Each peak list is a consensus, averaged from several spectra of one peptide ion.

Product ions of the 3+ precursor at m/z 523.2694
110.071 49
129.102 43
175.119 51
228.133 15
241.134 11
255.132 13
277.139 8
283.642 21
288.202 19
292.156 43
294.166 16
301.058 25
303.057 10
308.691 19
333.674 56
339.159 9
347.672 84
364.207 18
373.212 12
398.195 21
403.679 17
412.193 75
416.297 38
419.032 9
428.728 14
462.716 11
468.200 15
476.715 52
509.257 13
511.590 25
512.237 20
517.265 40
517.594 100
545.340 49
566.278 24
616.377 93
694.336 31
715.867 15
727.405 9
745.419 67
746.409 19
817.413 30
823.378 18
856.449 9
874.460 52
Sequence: HRSQGQEEAEKLR - 0.99
Modifications: none | Formula: C63H106N24O23 | Calculated mass: 1566.7863 Da | Explained intensity: 78% | Bonds covered: 11 of 12 | From protein: Modulator of FtsH protease HflC (hflC, P0ABC3) | Position in protein: 238-250 | Species: Escherichia coli
Fragment ions: 517.594 (precursor-17^3+), 616.377 (y5), 347.672 (b6^2+), 412.193 (b7^2+), 745.419 (y6), 874.460 (y7), 476.715 (b8^2+), 175.119 (y1), 110.071 (imm(H)), 545.340 (y4), 517.265 (precursor-18^3+), 416.297 (y3), 694.336 (b6), 566.278 (b5), 283.642 (b5^2+), 512.237 (b9^2+), 308.691 (y5^2+), 746.409 (y6 isotope), 288.202 (y2), 823.378 (b7), 364.207 (y6-18^2+), 403.679 (b7-17^2+), 294.166 (b2), 468.200 (b8-17^2+), 715.867 (y12^2+), 428.728 (y7-18^2+), 509.257 (b4), 255.132 (b4^2+), 373.212 (y6^2+), 856.449 (y7-18), 727.405 (y6-18), 339.159 (b6-17^2+), 277.139 (b2-17)

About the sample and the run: The sample was obtained from Escherichia coli. Fragmented by HCD.